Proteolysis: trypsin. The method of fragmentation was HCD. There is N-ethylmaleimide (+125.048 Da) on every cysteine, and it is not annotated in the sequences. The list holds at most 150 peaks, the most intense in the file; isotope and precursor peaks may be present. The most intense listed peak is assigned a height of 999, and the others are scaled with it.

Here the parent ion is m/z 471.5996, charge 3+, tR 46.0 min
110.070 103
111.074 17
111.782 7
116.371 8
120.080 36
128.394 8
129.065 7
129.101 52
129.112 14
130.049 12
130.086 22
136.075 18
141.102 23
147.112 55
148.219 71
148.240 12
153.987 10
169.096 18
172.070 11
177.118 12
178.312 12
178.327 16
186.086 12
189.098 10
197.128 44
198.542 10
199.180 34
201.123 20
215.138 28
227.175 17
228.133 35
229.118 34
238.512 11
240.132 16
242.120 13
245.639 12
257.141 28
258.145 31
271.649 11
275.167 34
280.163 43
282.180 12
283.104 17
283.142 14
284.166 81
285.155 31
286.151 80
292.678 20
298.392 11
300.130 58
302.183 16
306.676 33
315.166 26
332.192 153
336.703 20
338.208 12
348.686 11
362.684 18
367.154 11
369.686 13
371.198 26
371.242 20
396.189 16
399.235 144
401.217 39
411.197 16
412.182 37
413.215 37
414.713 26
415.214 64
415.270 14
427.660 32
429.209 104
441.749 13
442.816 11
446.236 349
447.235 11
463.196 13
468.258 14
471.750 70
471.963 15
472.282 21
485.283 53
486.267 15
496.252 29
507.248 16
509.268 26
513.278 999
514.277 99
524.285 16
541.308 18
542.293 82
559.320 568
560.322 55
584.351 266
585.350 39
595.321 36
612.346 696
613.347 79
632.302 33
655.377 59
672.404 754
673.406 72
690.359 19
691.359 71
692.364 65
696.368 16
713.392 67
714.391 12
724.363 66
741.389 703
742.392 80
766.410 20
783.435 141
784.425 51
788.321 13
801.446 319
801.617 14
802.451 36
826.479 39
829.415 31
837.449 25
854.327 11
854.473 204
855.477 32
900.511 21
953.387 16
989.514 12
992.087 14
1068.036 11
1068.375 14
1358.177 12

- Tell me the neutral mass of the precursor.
  First m/z − 1.00728, then × 3: 1411.777 Da.

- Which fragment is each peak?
  147.112: y1 | 332.192: y3 | 446.236: y4 | 559.320: y5 | 280.163: y5++ | 672.404: y6 | 336.703: y6++ | 801.446: y7 | 900.511: y8 | 286.151: b2 | 399.235: b3 | 513.278: b4 | 257.141: b4++ | 612.346: b5 | 306.676: b5++ | 741.389: b6 | 371.198: b6++ | 854.473: b7 | 541.308: b9++ | 129.101: y1-H2O | 130.086: y1-NH3 | 258.145: y2-NH3 | 315.166: y3-NH3 | 429.209: y4-NH3 | 542.293: y5-NH3 | 271.649: y5-NH3++ | 655.377: y6-NH3 | 783.435: y7-H2O | 784.425: y7-NH3 | 496.252: b4-NH3 | 595.321: b5-NH3 | 724.363: b6-NH3 | 362.684: b6-NH3++ | 837.449: b7-NH3 | 129.112: a1 | 371.242: a3 | 485.283: a4 | 584.351: a5 | 713.392: a6 | 826.479: a7 | 172.070: internal-NG | 186.086: internal-GQ | 199.180: internal-IL-CO | 201.123: internal-VE-CO | 227.175: internal-IL | 228.133: internal-LN | 229.118: internal-VE | 285.155: internal-LNG | 300.130: internal-NGQ | 413.215: internal-LNGQ | 447.235: y4 isotope | 514.277: b4 isotope | 560.322: y5 isotope | 585.350: a5 isotope | 613.347: b5 isotope | 673.406: y6 isotope | 714.391: a6 isotope | 742.392: b6 isotope | 802.451: y7 isotope | 855.477: b7 isotope

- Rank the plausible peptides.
    RELNVEILNGQK | 99%

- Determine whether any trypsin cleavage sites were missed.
  Missed sites: 1, after R1.

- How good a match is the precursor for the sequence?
  -1.0 ppm, based on a calculated m/z of 471.6001.

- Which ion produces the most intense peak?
  The ion observed at m/z 513.278 is b4. It represents the first 4 residues (RELN), charge 1+.

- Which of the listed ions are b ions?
  b2, b3, b4, b5, b6, b7 and b9.